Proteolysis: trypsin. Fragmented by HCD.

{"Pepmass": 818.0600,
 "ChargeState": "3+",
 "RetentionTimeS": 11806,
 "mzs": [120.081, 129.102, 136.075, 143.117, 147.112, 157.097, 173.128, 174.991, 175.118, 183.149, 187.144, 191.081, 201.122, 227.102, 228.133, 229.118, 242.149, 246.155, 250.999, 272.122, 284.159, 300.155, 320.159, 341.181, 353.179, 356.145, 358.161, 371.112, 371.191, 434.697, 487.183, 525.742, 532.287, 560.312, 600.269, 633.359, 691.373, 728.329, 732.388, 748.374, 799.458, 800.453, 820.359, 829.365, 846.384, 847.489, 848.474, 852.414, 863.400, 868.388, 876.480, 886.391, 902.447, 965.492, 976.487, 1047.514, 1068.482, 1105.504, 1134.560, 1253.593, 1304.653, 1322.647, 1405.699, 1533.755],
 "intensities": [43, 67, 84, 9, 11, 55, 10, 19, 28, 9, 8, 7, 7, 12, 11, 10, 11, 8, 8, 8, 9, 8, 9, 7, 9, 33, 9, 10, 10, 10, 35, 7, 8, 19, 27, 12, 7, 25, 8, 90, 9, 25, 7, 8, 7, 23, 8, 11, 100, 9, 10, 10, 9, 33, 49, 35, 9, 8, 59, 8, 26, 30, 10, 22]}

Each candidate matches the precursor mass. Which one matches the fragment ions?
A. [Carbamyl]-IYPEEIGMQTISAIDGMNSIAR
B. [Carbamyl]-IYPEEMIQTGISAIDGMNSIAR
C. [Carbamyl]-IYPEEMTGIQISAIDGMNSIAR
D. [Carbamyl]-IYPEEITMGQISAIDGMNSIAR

B, namely [Carbamyl]-IYPEEMIQTGISAIDGMNSIAR.

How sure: almost certain, 99%
Fragment annotation: y1 (175.118); y2 (246.155); y5 (560.312); y7 (748.374); y8 (863.400); y9 (976.487); y10 (1047.514); y11 (1134.560); y13 (1304.653); y14 (1405.699); y15 (1533.755); b1 (157.097); b2 (320.159); a1 (129.102); int(IS-CO) (173.128); int(IS) (201.122); int(PE) (227.102); int(ID) (229.118); int(IQ) (242.149); int(AID) (300.155); int(PEE) (356.145); int(PEEM) (487.183); int(PEEMI) (600.269); int(PEEMIQ) (728.329); imm Y (136.075)